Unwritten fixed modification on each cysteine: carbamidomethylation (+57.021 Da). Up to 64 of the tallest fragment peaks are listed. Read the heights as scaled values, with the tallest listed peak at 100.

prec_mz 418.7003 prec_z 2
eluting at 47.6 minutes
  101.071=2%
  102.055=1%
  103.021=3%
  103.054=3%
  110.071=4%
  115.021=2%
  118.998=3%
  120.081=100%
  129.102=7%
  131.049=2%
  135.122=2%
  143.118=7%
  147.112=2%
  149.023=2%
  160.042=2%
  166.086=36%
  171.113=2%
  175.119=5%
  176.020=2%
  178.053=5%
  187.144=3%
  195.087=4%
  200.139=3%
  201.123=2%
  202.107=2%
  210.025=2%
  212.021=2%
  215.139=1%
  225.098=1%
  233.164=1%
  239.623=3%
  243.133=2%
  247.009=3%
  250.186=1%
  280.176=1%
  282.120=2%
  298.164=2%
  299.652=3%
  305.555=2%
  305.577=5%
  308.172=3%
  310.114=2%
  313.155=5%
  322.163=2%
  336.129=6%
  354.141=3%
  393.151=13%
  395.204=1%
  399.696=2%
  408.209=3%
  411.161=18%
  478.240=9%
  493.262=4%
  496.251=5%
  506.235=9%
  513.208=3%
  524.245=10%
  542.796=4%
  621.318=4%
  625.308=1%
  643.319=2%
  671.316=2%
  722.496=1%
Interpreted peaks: 166.09 is y1+ +F; 313.16 is y2+ +F; 354.14 is b3+ +ESH; 411.16 is b4+ +G; 524.25 is b5+ +I; 671.32 is b6+ +F; 336.13 is b3-H2O+; 393.15 is b4-H2O+; 506.24 is b5-H2O+; 102.06 is a1+; 496.25 is a5+; 643.32 is a6+; 143.12 is internal GI-CO; 171.11 is internal GI; 195.09 is internal HG; 225.10 is internal SH; 282.12 is internal SHG; 308.17 is internal HGI; 395.20 is internal SHGI; 110.07 is immonium H; 120.08 is immonium F
Potential peptides:
* ESHGIFF: fairly high, 85%
PTMs: none | Elemental formula: C40H53N9O11 | Theoretical neutral mass: 835.3865 Da | Matched intensity: 67% | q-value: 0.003 | Species: Mus musculus | Peptide ends: one end was not made by the enzyme | Stretches of unproven order: E1-H3

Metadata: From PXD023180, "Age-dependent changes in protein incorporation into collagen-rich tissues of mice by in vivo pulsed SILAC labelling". Derived from Mus musculus. Conditions of this sample: treatment: pulsed SILAC heavy lysine diet. Proteolysis: trypsin. The peptide ions were fragmented by HCD.